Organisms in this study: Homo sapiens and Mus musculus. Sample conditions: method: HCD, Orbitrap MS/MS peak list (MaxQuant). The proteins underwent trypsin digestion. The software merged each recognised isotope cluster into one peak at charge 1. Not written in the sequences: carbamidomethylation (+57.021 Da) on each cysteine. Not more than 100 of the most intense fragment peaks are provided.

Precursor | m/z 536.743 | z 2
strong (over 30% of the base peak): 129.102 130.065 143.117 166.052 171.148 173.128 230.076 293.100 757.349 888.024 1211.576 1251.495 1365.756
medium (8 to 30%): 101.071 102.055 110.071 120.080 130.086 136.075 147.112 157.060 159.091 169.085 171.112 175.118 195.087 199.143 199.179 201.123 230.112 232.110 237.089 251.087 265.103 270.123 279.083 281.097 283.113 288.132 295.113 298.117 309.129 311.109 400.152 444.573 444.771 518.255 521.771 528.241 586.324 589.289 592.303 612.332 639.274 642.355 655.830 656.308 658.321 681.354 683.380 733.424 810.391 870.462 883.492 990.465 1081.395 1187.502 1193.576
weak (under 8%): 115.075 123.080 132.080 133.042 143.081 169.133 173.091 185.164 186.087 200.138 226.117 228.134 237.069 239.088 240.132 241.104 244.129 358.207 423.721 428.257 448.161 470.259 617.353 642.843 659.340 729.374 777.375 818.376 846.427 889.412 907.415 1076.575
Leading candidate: EWTQKYAM[+15.9949] - very strong, 99%
PTMs: oxidation on M8
Formula: C48H69N11O15S
Calculated monoisotopic mass: 1071.4695 Da
Matched intensity: 17%
Precursor neutral mass: 1071.471 Da
Stretches of unproven order: E1-W2
Assigned peaks:
757.35	y6
166.05	y1
136.08	immonium Y
528.24	y4
288.13	a2
592.30	y5-CH4SO
298.12	b2-H2O
656.31	y5
102.06	a1
101.07	immonium Q
639.27	y5-NH3
237.09	y2
159.09	immonium W
400.15	y3
907.42	b7
818.38	b6-H2O
173.09	y2-CH4SO
889.41	b7-H2O